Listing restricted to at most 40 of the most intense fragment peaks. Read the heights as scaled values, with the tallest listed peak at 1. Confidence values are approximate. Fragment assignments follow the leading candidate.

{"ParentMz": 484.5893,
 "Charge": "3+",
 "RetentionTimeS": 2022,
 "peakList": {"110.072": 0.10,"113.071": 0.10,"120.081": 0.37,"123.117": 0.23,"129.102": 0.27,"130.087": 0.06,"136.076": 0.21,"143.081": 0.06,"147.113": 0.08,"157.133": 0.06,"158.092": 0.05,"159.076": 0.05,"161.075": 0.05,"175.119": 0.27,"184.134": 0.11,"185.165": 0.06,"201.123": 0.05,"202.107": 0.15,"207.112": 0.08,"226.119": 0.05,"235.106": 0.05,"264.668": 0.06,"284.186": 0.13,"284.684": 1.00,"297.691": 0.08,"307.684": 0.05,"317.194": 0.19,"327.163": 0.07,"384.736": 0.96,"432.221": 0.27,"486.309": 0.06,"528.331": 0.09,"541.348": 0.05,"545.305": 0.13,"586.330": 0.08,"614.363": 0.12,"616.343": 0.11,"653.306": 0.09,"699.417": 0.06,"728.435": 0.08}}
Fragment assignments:
F immonium 120.081
y(1)+ 175.119
y(4)+ 432.221
y(3)+ 317.194
y(5)+ 545.305
y(6)+ 616.343
a(2)+ 207.112
b(2)+ 235.106
y(1)-NH3+ 158.092
Best match: FSDKVSTAALDAAR
Posterior probability: 90%
Intensity explained: 25%
Bonds covered: 6 of 13
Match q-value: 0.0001
Neutral mass: 1450.746 Da
Order not shown by the fragments: F1-S2, D3-A8

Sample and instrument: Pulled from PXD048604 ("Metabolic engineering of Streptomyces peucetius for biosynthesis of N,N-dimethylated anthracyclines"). This sample is of Streptomyces peucetius subsp. caesius origin. The proteins had been digested by trypsin. How were the spectra acquired? On Q Exactive HF, using HCD.